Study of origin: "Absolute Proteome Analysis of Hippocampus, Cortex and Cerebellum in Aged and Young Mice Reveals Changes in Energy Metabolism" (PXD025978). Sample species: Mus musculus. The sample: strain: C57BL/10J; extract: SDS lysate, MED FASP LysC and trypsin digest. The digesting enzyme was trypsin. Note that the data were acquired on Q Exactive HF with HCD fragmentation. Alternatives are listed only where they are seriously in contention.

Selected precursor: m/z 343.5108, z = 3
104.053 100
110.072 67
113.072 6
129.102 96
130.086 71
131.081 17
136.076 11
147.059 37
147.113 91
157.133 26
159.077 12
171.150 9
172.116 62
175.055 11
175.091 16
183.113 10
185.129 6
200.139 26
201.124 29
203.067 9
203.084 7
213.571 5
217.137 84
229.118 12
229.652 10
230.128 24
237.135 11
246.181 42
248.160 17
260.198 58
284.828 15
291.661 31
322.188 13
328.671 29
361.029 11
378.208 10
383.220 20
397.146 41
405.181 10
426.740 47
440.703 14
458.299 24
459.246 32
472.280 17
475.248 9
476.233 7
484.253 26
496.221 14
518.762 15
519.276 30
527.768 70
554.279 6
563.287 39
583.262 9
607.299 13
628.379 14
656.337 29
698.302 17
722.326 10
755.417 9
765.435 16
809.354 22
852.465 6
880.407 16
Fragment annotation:
mz,ion
129.102,y1-H2O
147.113,y1
130.086,y1-NH3
110.072,imm(H)
260.198,y2
397.146,HGSD internal
147.059,a2
519.276,y5
656.337,y6
328.671,y6++
175.055,b2
378.208,y7++
755.417,y7
Top candidate: ACVVHGSDLK, 0.99
Mods: none
Elemental formula: C43H73N13O14S
Theoretical neutral mass: 1027.5121 Da
Mass error: -1.5 ppm
Share of listed intensity explained: 35%
Bonds covered: 6 of 9
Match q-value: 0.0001
Neutral mass: 1027.511 Da